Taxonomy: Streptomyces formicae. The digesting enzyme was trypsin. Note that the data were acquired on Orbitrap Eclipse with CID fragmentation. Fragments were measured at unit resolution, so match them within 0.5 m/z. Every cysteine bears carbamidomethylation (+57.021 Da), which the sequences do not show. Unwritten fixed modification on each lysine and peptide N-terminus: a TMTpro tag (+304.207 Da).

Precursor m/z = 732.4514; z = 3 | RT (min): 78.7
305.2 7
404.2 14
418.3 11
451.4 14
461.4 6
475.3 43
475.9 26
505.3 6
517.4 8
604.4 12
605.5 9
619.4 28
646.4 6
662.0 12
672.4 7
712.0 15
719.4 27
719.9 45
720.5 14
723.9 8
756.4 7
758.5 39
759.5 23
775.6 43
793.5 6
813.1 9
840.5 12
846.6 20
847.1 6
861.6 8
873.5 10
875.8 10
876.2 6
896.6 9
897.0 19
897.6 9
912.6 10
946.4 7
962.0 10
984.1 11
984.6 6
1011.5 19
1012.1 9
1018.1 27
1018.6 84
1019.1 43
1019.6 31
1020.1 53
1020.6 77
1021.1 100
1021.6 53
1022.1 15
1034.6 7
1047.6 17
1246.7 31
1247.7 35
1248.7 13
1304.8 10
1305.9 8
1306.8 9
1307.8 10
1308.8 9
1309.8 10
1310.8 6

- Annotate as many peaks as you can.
  758.5 y7, 873.5 y8 +D, 1246.7 y11 +PYL, 840.5 y12++ +K, 896.6 y13++ +L, 404.2 b1 +V, 517.4 b2 +L, 475.3 b3++ +K, 662.0 b6++ +PYL, 719.9 b7++ +D, 962.0 b12++, 1011.5 b13++ +V, 1304.8 b6-H2O, 846.6 b10-H2O++, 759.5 y7 isotope

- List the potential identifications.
  VLKPYLDSGQLVVR [high]